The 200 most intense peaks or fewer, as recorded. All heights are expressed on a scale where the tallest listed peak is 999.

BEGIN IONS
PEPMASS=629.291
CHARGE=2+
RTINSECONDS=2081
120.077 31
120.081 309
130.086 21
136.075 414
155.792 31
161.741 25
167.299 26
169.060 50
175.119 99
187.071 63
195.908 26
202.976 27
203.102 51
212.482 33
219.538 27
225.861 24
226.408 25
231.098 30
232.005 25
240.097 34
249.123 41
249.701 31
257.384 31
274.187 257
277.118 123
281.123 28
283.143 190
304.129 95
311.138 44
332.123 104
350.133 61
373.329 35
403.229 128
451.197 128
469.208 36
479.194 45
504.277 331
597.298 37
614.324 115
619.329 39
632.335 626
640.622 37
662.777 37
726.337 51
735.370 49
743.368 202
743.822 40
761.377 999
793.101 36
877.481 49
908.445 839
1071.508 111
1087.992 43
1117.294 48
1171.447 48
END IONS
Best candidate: EGYFEQTEVR
Probability: 99%
Mods: none
Elemental formula: C55H80N14O20
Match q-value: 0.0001
Source protein: ATP-dependent helicase/nuclease subunit A (addA, Q99VC3)
Protein positions: 602-611
Species: Staphylococcus aureus
Interpreted peaks: imm(F) at 120.081, imm(Y) at 136.075, b2-18 at 169.060, y1 at 175.119, b2 at 187.071, internal TE-28 at 203.102, internal TE at 231.098, internal FE-28 at 249.123, y2 at 274.187, internal FE at 277.118, internal YF-28 at 283.143, internal YF at 311.138, b3-18 at 332.123, b3 at 350.133, y3 at 403.229, b4-18 at 479.194, y4 at 504.277, y5-18 at 614.324, y5 at 632.335, y6-18 at 743.368, y6 at 761.377, y7 at 908.445, y8 at 1071.508

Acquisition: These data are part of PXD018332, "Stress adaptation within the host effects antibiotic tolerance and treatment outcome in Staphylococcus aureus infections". Sample from Staphylococcus aureus. The sample: extract: insoluble protein fraction, trypsin digest. The digestion used trypsin. Acquisition instrument: Q Exactive.